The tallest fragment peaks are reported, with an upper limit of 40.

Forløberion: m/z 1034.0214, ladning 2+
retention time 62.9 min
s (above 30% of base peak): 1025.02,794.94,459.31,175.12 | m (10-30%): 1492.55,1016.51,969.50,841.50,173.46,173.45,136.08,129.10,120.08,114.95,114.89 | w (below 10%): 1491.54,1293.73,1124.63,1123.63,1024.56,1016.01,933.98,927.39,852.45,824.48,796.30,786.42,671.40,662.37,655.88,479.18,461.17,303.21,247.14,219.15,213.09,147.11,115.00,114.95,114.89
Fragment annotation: y1 +R at 175.12 | y3 +KR at 459.31 | y5 +PD at 671.40 | y7 +GL at 841.50 | y12++ at 655.88 | y14++ +MF at 794.94 | y15++ +D at 852.45 | y16++ +Y at 933.98 | y17++ +A at 969.50 | b4 at 479.18 | b8 at 927.39 | y7-NH3 at 824.48 | y9-NH3 at 1024.56 | y10-NH3 at 1123.63 | y12-NH3 at 1293.73 | y14-NH3++ at 786.42 | b4-H2O at 461.17 | b7-H2O at 796.30 | prec-H2O++ at 1025.02 | int PD at 213.09 | Imm-F at 120.08 | Imm-Y at 136.08 | y10-NH3 M+1 at 1124.63
Putative peptide: EAYDMFGLVAEGLPDKRR
Estimated probability: 99%
Modifications: none
Calculated mass: 2066.0255 Da
Precursor mass error: +1.3 ppm
Explained intensity: 72%
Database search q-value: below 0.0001
Protein's organism: Sulfurospirillum multivorans
Neutral mass: 2066.028 Da
Residues whose order the peaks leave open: M5-F6, G7-L8, V9-E11, G12-L13, P14-D15, K16-R17

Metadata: The study covers Sulfurospirillum multivorans and Sulfurospirillum cavolei NBRC 109482. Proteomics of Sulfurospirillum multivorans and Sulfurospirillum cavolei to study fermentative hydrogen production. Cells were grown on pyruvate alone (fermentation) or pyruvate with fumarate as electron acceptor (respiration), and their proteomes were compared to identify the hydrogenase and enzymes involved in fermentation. Sample details: material: cells; extract: crude extract, short SDS gel cleanup. The sample was digested using trypsin. Which instrument and fragmentation? Orbitrap Fusion and HCD.